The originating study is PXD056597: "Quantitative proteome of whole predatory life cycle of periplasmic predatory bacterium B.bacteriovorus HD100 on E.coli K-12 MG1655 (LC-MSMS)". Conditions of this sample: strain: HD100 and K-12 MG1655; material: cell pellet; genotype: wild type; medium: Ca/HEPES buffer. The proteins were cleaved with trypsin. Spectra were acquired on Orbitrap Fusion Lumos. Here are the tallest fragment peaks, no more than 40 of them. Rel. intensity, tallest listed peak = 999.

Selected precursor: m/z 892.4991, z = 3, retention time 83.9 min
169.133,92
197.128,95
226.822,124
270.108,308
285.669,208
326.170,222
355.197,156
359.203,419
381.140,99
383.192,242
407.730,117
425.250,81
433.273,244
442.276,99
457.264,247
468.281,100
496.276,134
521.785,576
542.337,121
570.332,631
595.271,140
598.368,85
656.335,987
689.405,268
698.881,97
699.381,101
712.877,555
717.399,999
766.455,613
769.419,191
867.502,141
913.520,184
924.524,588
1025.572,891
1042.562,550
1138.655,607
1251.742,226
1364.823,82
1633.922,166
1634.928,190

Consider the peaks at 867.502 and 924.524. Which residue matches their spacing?
Gap 57.022: glycine (G), residue mass 57.021.

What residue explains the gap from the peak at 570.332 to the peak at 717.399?
With a residue mass of 147.068, phenylalanine (F) matches the gap of 147.067.

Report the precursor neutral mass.
Mass (neutral) 2674.475 Da, computed as (m/z − 1.00728) × 3.

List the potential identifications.
(+304.21)-QHFPVEPGDLLLTGTPAGVGPIR 0.99

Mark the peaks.
442.276: y4 | 598.368: y6 | 766.455: y8 | 867.502: y9 | 924.524: y10 | 1025.572: y11 | 1138.655: y12 | 1251.742: y13 | 1364.823: y14 | 1633.922: y17 | 433.273: b1 | 570.332: b2 | 285.669: b2++ | 717.399: b3 | 359.203: b3++ | 407.730: b4++ | 913.520: b5 | 457.264: b5++ | 1042.562: b6 | 521.785: b6++ | 656.335: b9++ | 712.877: b10++ | 769.419: b11++ | 425.250: y4-NH3 | 542.337: a2 | 689.405: a3 | 169.133: int. PV-CO | 197.128: int. PV | 270.108: int. PGD | 326.170: int. PVE | 383.192: int. VEPG | 496.276: int. PGDLL | 595.271: int. PVEPGD | 1634.928: y17 iso1

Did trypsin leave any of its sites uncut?
Count: 0.

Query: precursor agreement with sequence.
m/z calculated: 892.4995. Resulting error: -0.5 ppm.